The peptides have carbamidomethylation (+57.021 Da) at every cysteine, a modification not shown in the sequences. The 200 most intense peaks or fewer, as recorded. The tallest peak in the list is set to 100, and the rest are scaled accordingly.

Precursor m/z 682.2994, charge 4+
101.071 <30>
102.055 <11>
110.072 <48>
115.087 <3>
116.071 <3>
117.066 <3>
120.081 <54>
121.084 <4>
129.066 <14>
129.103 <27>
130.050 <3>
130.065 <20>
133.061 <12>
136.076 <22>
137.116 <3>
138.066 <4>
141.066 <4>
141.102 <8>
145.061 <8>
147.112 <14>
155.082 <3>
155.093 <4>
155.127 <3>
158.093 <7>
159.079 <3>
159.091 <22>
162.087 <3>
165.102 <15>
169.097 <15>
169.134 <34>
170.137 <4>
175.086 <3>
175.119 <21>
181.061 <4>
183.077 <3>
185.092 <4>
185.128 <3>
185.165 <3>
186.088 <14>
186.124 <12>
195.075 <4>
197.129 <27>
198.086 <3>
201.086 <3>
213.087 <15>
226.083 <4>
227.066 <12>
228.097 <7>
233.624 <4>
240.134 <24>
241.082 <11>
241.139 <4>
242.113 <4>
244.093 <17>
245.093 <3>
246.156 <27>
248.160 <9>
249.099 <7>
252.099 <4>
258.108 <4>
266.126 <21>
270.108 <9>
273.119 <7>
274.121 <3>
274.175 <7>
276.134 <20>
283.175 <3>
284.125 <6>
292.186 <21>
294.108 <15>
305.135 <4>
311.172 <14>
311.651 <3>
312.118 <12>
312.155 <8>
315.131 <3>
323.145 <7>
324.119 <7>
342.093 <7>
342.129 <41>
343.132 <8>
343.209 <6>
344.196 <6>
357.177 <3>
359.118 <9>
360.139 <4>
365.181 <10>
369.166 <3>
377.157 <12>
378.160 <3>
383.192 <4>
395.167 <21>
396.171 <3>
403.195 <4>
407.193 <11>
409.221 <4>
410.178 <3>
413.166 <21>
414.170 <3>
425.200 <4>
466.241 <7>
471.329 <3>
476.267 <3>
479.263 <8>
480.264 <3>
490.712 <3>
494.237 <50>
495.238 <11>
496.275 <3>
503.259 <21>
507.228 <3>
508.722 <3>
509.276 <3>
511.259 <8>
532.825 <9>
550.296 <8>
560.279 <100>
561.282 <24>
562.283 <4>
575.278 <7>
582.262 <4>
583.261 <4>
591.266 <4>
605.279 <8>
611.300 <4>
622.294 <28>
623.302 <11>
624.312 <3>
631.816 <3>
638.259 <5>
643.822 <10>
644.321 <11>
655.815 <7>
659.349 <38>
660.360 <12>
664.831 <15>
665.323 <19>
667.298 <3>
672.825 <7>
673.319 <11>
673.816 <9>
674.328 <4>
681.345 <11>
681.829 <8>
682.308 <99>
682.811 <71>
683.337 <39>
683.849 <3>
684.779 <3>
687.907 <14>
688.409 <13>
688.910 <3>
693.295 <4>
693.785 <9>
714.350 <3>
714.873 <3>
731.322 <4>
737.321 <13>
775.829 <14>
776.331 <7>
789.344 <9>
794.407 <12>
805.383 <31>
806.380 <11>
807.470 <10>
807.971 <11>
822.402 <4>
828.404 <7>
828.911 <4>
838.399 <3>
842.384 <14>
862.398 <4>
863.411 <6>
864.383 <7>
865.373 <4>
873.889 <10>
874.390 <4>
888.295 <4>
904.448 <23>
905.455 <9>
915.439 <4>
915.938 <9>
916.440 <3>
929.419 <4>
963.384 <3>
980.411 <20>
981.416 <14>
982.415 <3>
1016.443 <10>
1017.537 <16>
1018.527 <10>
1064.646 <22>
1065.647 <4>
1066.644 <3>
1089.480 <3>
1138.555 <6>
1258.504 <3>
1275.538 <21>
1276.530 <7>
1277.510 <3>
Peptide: HQEVQDQDPVFQGSDSSGYQSDHK[Label:13C(6)15N(2)]
Match confidence: strong, 90%
Calculated mass: 2725.1732 Da
Error: -1.7 ppm
Intensity explained: 28%
Bonds covered: 14 of 23
From protein: DNA-directed RNA polymerase I subunit RPA43 (POLR1F, Q3B726)
Location: 284-307
Species: Homo sapiens
Measured neutral mass: 2725.168 Da
Peak assignments:
m/z 101.071: imm Q
m/z 102.055: imm E
m/z 110.072: imm H
m/z 120.081: imm F
m/z 121.084: imm F iso1
m/z 136.076: imm Y
m/z 137.116: y1-18
m/z 155.127: y1
m/z 198.086: b3^2
m/z 249.099: b2-17
m/z 266.126: b2
m/z 273.119: internal-QGS
m/z 274.121: internal-QGS iso1
m/z 274.175: y2-18
m/z 292.186: y2
m/z 311.651: b5^2
m/z 312.155: internal-DPV
m/z 344.196: internal-PVF
m/z 357.177: internal-QEV
m/z 359.118: internal-DQD
m/z 369.166: b6^2
m/z 377.157: b3-18
m/z 378.160: b3-18 iso1
m/z 395.167: b3
m/z 396.171: b3 iso1
m/z 466.241: a4
m/z 490.712: b8^2
m/z 494.237: b4
m/z 495.238: b4 iso1
m/z 508.722: y9^2
m/z 605.279: b5-17
m/z 622.294: b5
m/z 623.302: b5 iso1
m/z 638.259: y12^2
m/z 693.295: y13-18^2
m/z 693.785: y13-17^2
m/z 737.321: b6
m/z 775.829: y14^2
m/z 776.331: y14^2 iso1
m/z 789.344: b14-18^2
m/z 842.384: y7
m/z 865.373: b7
m/z 873.889: y16^2
m/z 874.390: y16^2 iso1
m/z 929.419: y8
m/z 963.384: b8-17
m/z 980.411: b8
m/z 981.416: b8 iso1
m/z 982.415: b8 iso2
m/z 1016.443: y9
m/z 1258.504: y12-17
m/z 1275.538: y12
m/z 1277.510: b23-18^2

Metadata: Sample from Homo sapiens. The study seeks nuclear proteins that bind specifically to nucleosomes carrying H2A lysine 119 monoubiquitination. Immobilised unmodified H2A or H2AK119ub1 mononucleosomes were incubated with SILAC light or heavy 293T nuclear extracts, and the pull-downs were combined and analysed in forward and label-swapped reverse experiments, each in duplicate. Sample details: strain: HEK293T; material: nuclear extract pull-down; extract: mononucleosome pull-down, in-gel digest; bait: H2AK119ub1 mononucleosome and unmodified H2A mononucleosome mixed. Cleaved with trypsin. Instrument used: Q Exactive. Fragmentation used: HCD.